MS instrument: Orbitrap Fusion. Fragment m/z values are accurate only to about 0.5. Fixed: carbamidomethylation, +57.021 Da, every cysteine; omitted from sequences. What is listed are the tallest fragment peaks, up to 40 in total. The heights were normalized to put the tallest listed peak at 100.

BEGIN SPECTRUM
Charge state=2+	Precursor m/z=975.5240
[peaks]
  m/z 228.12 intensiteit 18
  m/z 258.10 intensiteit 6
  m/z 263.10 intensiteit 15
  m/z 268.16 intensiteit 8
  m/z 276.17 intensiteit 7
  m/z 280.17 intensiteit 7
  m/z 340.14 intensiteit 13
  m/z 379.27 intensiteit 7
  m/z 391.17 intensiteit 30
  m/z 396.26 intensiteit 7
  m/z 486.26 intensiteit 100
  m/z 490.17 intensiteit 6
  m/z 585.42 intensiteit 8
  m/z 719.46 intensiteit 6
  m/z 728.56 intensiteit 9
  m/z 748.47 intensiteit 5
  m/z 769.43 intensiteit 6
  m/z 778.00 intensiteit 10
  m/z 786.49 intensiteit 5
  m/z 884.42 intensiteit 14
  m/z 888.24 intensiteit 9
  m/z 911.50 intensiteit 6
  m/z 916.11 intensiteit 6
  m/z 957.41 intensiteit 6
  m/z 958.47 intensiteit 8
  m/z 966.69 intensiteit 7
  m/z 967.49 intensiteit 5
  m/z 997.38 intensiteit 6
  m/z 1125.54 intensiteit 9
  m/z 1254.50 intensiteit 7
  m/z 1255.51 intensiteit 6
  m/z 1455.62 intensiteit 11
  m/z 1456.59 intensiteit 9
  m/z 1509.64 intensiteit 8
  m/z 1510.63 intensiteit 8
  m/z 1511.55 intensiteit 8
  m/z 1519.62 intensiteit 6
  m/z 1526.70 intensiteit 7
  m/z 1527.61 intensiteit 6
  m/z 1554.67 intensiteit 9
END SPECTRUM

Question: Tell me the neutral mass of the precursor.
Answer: Take the m/z, subtract 1.00728, multiply what remains by 2, and you get 1949.033 Da.

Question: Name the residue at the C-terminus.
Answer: K = lysine.

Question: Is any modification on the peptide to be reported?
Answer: Yes, this peptide carries a heavy SILAC label on R2 and a heavy SILAC label on K16.

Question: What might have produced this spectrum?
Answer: LR(+10)PQTYDLQESNVQLK(+8) (prob. 0.99)

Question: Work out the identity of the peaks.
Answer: {"268.16": "y2", "396.26": "y3", "280.17": "b2", "769.43": "b6", "884.42": "b7", "997.38": "b8", "1125.54": "b9", "1254.50": "b10", "1455.62": "b12", "728.56": "b12++", "1554.67": "b13", "778.00": "b13++", "379.27": "y3-NH3", "263.10": "b2-NH3", "1526.70": "a13", "966.69": "precursor-H2O++", "1255.51": "b10 isotope", "1456.59": "b12 isotope"}

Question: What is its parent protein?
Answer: Septin-8 (SEPTIN8, Q92599), residues 83 to 98.

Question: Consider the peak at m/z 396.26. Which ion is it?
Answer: The ion y3 accounts for m/z 396.26: the last 3 residues (QLK), charge 1+.

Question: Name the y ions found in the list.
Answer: y2 and y3.

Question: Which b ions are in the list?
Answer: b2, b6, b7, b8, b9, b10, b12 and b13.